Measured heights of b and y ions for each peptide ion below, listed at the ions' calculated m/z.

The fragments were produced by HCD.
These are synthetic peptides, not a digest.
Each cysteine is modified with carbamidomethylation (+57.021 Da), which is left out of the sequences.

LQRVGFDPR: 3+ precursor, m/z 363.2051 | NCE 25
175.119 / 6 "y1"
199.629 / 1 "b3 2+"
242.150 / 2 "b2"
272.172 / 100 "y2"
398.251 / 2 "b3"
408.722 / 3 "b7 2+"
487.762 / 5 "y8 2+"
554.341 / 2 "b5"
591.289 / 1 "y5"

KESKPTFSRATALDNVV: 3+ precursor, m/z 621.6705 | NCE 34
118.086 / 20 "y1"
217.155 / 7 "y2"
258.145 / 6 "b2"
345.177 / 8 "b3"
473.272 / 23 "b4"
531.291 / 2 "b9 2+"
617.333 / 5 "b11 2+"
630.346 / 2 "y6"
652.852 / 18 "b12 2+"
695.870 / 5 "y13 2+"
709.394 / 16 "b13 2+"
766.907 / 64 "b14 2+"
802.430 / 2 "y8"
818.441 / 1 "b7"
823.928 / 100 "b15 2+"
873.463 / 7 "b16 2+"

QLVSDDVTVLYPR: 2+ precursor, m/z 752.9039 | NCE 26
175.119 / 13 "y1"
242.150 / 84 "b2"
272.172 / 33 "y2"
341.218 / 32 "b3"
435.235 / 44 "y3"
548.319 / 31 "y4"
647.388 / 21 "y5"
658.304 / 5 "b6"
748.435 / 52 "y6"
757.373 / 5 "b7"
847.504 / 19 "y7"
962.531 / 26 "y8"
1077.557 / 28 "y9"
1164.589 / 100 "y10"
1263.658 / 76 "y11"

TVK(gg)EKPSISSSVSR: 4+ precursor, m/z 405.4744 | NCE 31
175.119 / 19 "y1"
181.113 / 3 "y3 2+"
201.123 / 27 "b2"
224.629 / 4 "y4 2+"
262.151 / 100 "y2"
268.145 / 2 "y5 2+"
361.219 / 51 "y3"
399.229 / 4 "b6 2+"
442.745 / 7 "b7 2+"
443.261 / 13 "b3"
448.251 / 55 "y4"
460.246 / 2 "y9 2+"
524.293 / 2 "y10 2+"
535.283 / 38 "y5"
542.803 / 2 "b9 2+"
572.304 / 4 "b4"
622.315 / 17 "y6"
700.399 / 2 "b5"
797.452 / 12 "b6"
884.484 / 10 "b7"
997.568 / 1 "b8"

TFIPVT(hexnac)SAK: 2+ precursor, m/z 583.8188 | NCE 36
147.113 / 18 "y1"
218.150 / 11 "y2"
249.123 / 100 "b2"
305.182 / 37 "y3"
362.207 / 20 "b3"
459.260 / 6 "b4"

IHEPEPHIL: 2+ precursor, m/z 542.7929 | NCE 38
132.102 / 16 "y1"
245.186 / 6 "y2"
251.150 / 100 "b2"
380.193 / 52 "b3"
382.245 / 15 "y3"
420.704 / 8 "b7 2+"
479.298 / 53 "y4"
606.288 / 24 "b5"
703.341 / 13 "b6"
705.393 / 23 "y6"
834.436 / 10 "y7"
840.400 / 9 "b7"

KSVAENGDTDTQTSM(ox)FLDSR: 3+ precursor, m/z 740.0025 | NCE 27
175.119 / 20 "y1"
262.151 / 80 "y2"
315.203 / 20 "b3"
377.178 / 53 "y3"
386.240 / 20 "b4"
486.726 / 13 "y8 2+"
490.262 / 40 "y4"
509.228 / 13 "b10 2+"
515.282 / 27 "b5"
550.756 / 13 "y9 2+"
559.752 / 40 "b11 2+"
637.330 / 73 "y5"
674.305 / 27 "b13 2+"
686.347 / 13 "b7"
709.317 / 13 "y12 2+"
784.366 / 53 "y6"
801.374 / 33 "b8"
871.398 / 80 "y7"
902.421 / 20 "b9"
972.445 / 100 "y8"
1017.448 / 47 "b10"
1100.504 / 33 "y9"
1118.496 / 20 "b11"
1246.555 / 13 "b12"

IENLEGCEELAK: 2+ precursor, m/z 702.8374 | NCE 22
147.113 / 9 "y1"
218.150 / 13 "y2"
243.134 / 53 "b2"
331.234 / 7 "y3"
357.177 / 52 "b3"
460.277 / 5 "y4"
468.211 / 4 "y8 2+"
470.261 / 26 "b4"
524.753 / 1 "y9 2+"
581.774 / 38 "y10 2+"
589.319 / 5 "y5"
599.304 / 29 "b5"
646.295 / 17 "y11 2+"
656.325 / 3 "b6"
749.350 / 11 "y6"
806.371 / 100 "y7"
816.356 / 1 "b7"
935.414 / 95 "y8"
945.398 / 3 "b8"
1048.498 / 30 "y9"
1074.441 / 5 "b9"
1162.541 / 81 "y10"
1187.525 / 6 "b10"
1258.562 / 6 "b11"
1291.583 / 9 "y11"

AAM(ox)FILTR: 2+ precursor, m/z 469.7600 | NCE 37
143.081 / 23 "b2"
175.119 / 35 "y1"
276.167 / 21 "y2"
290.117 / 17 "b3"
389.251 / 60 "y3"
437.185 / 2 "b4"
502.335 / 57 "y4"
649.403 / 100 "y5"
796.439 / 6 "y6"

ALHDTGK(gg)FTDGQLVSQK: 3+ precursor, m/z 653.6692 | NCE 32
147.113 / 35 "y1"
185.128 / 9 "b2"
275.171 / 10 "y2"
322.187 / 36 "b3"
362.203 / 100 "y3"
419.214 / 12 "b7 2+"
437.214 / 29 "b4"
461.272 / 38 "y4"
488.259 / 5 "y9 2+"
492.749 / 8 "b8 2+"
538.262 / 17 "b5"
543.272 / 10 "b9 2+"
574.356 / 46 "y5"
595.283 / 19 "b6"
600.786 / 6 "b10 2+"
629.297 / 5 "b11 2+"
693.326 / 11 "b12 2+"
702.414 / 13 "y6"
749.868 / 7 "b13 2+"
759.436 / 76 "y7"
819.410 / 6 "y14 2+"
837.421 / 27 "b7"
874.463 / 73 "y8"
887.940 / 9 "y15 2+"
975.511 / 58 "y9"
984.490 / 12 "b8"
1122.579 / 30 "y10"

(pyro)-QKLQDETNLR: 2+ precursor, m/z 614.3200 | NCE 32
175.119 / 23 "y1"
240.134 / 83 "b2"
288.203 / 11 "y2"
353.218 / 64 "b3"
402.246 / 16 "y3"
438.215 / 3 "y7 2+"
481.277 / 16 "b4"
494.757 / 4 "y8 2+"
503.294 / 41 "y4"
558.804 / 3 "y9 2+"
596.304 / 16 "b5"
632.336 / 56 "y5"
725.346 / 2 "b6"
747.363 / 100 "y6"
826.394 / 1 "b7"
875.422 / 71 "y7"
940.437 / 2 "b8"
988.506 / 40 "y8"
1053.521 / 1 "b9"

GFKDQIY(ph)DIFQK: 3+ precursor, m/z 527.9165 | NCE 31
147.113 / 27 "y1"
275.171 / 24 "y2"
422.240 / 67 "y3"
448.219 / 9 "b4"
535.324 / 20 "y4"
576.278 / 57 "b5"
650.351 / 54 "y5"
689.326 / 83 "y10 2+"
893.380 / 100 "y6"
1047.418 / 18 "b8"
1249.550 / 5 "y9"

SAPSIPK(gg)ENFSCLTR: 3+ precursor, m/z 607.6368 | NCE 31
159.076 / 8 "b2"
175.119 / 2 "y1"
276.167 / 3 "y2"
318.660 / 1 "y5 2+"
389.251 / 5 "y3"
392.195 / 2 "y6 2+"
549.281 / 16 "y4"
634.806 / 3 "y9 2+"
636.313 / 29 "y5"
683.333 / 100 "y10 2+"
739.875 / 8 "y11 2+"
783.382 / 12 "y6"
831.917 / 11 "y13 2+"
897.425 / 7 "y7"
1026.467 / 6 "y8"
1365.658 / 5 "y10"

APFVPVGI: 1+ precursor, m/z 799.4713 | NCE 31
169.097 / 14 "b2"
189.123 / 3 "y2"
288.192 / 5 "y3"
316.166 / 65 "b3"
385.245 / 100 "y4"
415.234 / 35 "b4"
484.313 / 8 "y5"
512.287 / 4 "b5"
611.355 / 6 "b6"
668.377 / 2 "b7"